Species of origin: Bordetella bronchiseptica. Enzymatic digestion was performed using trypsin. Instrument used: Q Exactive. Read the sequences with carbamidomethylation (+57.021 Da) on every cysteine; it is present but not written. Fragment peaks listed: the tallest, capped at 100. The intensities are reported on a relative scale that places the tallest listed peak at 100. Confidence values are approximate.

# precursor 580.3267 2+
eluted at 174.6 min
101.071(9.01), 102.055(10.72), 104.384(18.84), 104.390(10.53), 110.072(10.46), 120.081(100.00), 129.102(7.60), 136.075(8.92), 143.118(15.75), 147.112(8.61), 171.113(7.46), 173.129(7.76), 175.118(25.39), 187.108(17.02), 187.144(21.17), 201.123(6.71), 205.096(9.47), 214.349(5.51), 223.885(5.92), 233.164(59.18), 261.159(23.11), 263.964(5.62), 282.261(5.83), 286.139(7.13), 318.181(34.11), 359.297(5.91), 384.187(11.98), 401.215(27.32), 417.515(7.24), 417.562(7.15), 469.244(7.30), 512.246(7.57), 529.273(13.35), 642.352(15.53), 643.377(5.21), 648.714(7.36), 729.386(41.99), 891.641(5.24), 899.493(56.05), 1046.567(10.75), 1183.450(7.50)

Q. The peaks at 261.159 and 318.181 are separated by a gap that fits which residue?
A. The spacing comes out at 57.022. That corresponds to glycine (G), residue mass 57.021.

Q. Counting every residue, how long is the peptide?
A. Its length is 10 residues.

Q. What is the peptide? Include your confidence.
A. LFGLSIQPER 99%

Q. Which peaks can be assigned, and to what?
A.
- imm Q, 101.071
- imm E, 102.055
- imm F, 120.081
- internal-GL-CO, 143.118
- internal-GL, 171.113
- internal-LS-CO, 173.129
- y1, 175.118
- internal-LS, 201.123
- internal-FG, 205.096
- a2, 233.164
- b2, 261.159
- b3, 318.181
- y3-NH3, 384.187
- y3, 401.215
- y4-NH3, 512.246
- y4, 529.273
- y5, 642.352
- y6, 729.386
- y8, 899.493
- y9, 1046.567

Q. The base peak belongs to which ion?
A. Peak m/z 120.081 -> imm F: the immonium ion of phenylalanine.